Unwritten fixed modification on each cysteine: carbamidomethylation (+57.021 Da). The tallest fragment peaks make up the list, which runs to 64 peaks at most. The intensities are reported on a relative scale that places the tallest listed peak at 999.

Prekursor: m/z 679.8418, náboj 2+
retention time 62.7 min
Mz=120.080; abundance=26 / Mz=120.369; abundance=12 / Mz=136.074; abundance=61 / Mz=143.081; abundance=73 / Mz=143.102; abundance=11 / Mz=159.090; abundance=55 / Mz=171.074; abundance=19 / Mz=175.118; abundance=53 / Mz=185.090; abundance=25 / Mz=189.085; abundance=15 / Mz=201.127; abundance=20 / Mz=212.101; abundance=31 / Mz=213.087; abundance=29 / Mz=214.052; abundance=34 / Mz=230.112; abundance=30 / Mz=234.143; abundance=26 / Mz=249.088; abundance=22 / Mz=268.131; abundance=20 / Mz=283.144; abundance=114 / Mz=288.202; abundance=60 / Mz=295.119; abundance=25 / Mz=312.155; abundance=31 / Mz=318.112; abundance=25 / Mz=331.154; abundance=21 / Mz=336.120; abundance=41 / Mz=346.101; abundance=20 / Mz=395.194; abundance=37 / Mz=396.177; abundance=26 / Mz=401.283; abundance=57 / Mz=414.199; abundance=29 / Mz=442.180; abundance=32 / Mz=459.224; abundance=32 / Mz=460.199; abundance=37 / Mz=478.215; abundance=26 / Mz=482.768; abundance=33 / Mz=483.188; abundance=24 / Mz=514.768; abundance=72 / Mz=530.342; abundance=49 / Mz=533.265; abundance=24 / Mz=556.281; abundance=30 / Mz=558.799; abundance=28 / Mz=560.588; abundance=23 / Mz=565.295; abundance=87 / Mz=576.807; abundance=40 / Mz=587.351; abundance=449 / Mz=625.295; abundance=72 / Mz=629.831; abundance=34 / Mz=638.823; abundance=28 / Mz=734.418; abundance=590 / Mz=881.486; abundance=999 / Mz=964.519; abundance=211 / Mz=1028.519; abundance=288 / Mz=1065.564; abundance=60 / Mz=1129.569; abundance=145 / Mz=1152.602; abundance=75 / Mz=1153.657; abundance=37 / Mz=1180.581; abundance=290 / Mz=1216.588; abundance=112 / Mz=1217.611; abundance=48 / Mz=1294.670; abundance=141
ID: AASTM[Oxidation]FFGELLR (confidence 99%)
Calculated monoisotopic mass: 1357.6700 Da
Explained intensity: 70%
Bonds covered: 9 of 11
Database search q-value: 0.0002
From protein: NADH dehydrogenase (ubiquinone) 23 kDa subunit (ND-23, Q9VF27)
Observed mass: 1357.669 Da
Assignments: 120.080 is immonium F; 143.081 is b_2; 171.074 is int(ST-H2O); 175.118 is y_1; 189.085 is int(ST); 212.101 is b_3-H2O; 230.112 is b_3; 249.088 is int(TM[Oxidation]); 288.202 is y_2; 318.112 is int(STM[Oxidation]-H2O); 336.120 is int(STM[Oxidation]); 401.283 is y_3; 414.199 is b_5-CH4SO; 442.180 is int(M[Oxidation]FF); 482.768 is y_8-CH4SO++; 483.188 is int(STM[Oxidation]F); 514.768 is y_8++; 556.281 is y_9-H2O++; 587.351 is y_5; 734.418 is y_6; 881.486 is y_7; 964.519 is y_8-CH4SO; 1028.519 is y_8; 1065.564 is y_9-CH4SO; 1129.569 is y_9; 1152.602 is y_10-CH4SO; 1216.588 is y_10

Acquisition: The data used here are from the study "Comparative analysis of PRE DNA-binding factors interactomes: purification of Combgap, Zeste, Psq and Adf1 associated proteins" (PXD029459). Sample origin: Drosophila melanogaster. S2 nuclear extract immunoprecipitated with antibody-coupled protein A Sepharose, SDS elution, TCA precipitation, SDC reduction/alkylation, trypsin digestion, SDB-RPS StageTip cleanup; nanoLC C18 reverse phase, Orbitrap Fusion Lumos, DDA with HCD. Sample conditions: strain: S2 cells; material: nuclear extract; extract: immunoprecipitation eluate. The proteins underwent trypsin digestion. Tandem mass spectra were obtained on Orbitrap Fusion Lumos.